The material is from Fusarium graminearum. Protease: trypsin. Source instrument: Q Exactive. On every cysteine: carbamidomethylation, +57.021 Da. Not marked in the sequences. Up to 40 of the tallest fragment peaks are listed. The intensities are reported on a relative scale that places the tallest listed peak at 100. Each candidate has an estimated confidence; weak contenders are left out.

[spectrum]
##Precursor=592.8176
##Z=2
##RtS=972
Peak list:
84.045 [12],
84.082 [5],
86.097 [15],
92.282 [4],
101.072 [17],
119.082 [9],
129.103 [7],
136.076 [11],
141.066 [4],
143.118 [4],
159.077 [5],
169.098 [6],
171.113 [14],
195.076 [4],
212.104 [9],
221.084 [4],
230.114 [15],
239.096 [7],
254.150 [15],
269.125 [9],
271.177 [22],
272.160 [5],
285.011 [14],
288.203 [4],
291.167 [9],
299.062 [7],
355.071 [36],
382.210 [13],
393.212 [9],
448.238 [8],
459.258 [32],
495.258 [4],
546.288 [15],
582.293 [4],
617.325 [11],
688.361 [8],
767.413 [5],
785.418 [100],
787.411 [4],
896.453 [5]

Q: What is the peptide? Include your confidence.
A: LGTQPAASPASGK
Probability correct: 99%

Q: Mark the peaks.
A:
785.418 y9+
459.258 y5+
101.072 immonium Q
86.097 immonium L/I
254.150 b3-H2O+
230.114 int(TQ)
546.288 y6+
171.113 b2+
382.210 b4-H2O+
84.045 immonium Q-NH3
617.325 y7+
393.212 y9++
212.104 int(TQ-H2O)
291.167 y3+
688.361 y8+
448.238 y10-H2O++
129.103 y1-H2O+
169.098 int(PA)
767.413 y9-H2O+
896.453 y10-NH3+
159.077 int(GT)
272.160 b3+
84.082 immonium K-NH3
141.066 int(GT-H2O)
143.118 a2+
495.258 int(PAASPA)

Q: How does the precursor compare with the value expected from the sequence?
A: Compared with the calculated m/z (592.8171), the error amounts to +0.8 ppm.

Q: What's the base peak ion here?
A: At m/z 785.418 the ion is y9+, which denotes the last 9 residues (PAASPASGK), charge 1+.